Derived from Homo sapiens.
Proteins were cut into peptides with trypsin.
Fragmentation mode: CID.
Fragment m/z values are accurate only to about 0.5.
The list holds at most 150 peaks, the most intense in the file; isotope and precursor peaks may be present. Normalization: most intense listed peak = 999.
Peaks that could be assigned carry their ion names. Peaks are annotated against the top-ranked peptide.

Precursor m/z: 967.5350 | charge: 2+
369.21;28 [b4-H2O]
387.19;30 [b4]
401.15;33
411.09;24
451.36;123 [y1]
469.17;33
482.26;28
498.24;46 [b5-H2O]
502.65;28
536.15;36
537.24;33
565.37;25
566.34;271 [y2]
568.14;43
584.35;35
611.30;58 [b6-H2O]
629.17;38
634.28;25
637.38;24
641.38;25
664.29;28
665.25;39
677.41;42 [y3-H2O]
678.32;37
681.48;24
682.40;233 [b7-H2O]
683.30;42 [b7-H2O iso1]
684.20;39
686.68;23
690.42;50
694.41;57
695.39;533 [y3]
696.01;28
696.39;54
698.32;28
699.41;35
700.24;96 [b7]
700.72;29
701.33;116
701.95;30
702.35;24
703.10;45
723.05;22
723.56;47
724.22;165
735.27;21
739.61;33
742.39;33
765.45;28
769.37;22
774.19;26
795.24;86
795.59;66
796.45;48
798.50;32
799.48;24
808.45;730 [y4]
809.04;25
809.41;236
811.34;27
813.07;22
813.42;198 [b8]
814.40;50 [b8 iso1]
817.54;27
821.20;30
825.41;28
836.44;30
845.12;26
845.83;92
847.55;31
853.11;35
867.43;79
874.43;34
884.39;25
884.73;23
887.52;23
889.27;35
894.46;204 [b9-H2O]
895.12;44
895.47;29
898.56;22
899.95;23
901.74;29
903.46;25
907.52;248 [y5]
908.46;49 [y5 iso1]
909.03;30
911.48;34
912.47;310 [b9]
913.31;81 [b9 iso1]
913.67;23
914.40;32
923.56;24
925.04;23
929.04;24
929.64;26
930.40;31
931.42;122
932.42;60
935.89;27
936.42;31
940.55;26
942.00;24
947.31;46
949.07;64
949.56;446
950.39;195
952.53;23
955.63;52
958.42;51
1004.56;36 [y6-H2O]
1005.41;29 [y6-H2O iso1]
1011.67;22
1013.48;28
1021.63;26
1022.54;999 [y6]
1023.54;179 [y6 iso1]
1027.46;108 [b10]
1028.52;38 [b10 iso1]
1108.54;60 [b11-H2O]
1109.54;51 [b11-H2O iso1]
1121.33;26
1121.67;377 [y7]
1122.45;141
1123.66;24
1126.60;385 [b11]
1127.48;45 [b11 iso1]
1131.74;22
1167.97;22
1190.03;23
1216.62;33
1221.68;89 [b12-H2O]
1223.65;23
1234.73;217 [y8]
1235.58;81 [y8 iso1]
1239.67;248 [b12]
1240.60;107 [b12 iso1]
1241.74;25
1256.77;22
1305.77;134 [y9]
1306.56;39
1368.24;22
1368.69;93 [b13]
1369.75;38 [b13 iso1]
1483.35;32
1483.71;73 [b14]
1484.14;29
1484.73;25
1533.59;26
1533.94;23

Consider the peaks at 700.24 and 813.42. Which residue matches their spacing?
Gap 113.18: leucine or isoleucine (L/I), residue mass 113.08.

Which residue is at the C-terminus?
K (lysine).

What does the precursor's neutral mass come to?
1933.055 Da; that is (m/z − 1.00728) times 2.

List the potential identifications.
SLADELALVDVLEDK[TMTpro]
How sure: high

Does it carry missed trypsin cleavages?
None.